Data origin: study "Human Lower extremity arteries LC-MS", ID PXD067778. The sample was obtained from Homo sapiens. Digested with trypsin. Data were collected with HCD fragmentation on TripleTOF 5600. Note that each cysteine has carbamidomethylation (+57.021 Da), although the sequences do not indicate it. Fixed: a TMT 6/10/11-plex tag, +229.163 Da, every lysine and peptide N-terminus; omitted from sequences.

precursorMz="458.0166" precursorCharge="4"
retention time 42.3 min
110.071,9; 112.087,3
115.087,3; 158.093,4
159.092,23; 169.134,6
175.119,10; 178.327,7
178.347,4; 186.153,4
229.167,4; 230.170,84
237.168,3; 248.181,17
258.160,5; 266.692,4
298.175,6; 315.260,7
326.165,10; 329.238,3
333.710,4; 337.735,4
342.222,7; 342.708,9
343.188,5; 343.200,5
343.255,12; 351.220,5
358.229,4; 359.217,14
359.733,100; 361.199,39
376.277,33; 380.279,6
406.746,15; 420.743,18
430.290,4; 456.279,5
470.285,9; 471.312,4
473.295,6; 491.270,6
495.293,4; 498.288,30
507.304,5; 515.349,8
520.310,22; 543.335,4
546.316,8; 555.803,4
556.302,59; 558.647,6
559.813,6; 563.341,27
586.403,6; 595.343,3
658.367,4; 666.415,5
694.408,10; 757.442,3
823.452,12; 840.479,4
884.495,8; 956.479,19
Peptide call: ERPVEVGDWRK - 0.99
Calculated monoisotopic mass: 1828.0361 Da | Error: +0.6 ppm | Intensity explained: 55% | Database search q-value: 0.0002 | Protein match: Troponin I, slow skeletal muscle (TNNI1, P19237) | Species: Homo sapiens
Identified fragments: 376.277 = y1, 266.692 = y2++, 359.733 = y3++, 495.293 = y6++, 559.813 = y7++, 359.217 = b1, 258.160 = b2++, 840.479 = b5, 420.743 = b5++, 556.302 = b8++, 515.349 = y2-NH3, 351.220 = y3-NH3++, 498.288 = b2-NH3, 595.343 = b3-NH3, 298.175 = b3-NH3++, 694.408 = b4-NH3, 823.452 = b5-NH3, 343.188 = internal-WR, 112.087 = imm. R-NH3, 159.092 = imm. W, 230.170 = tag ion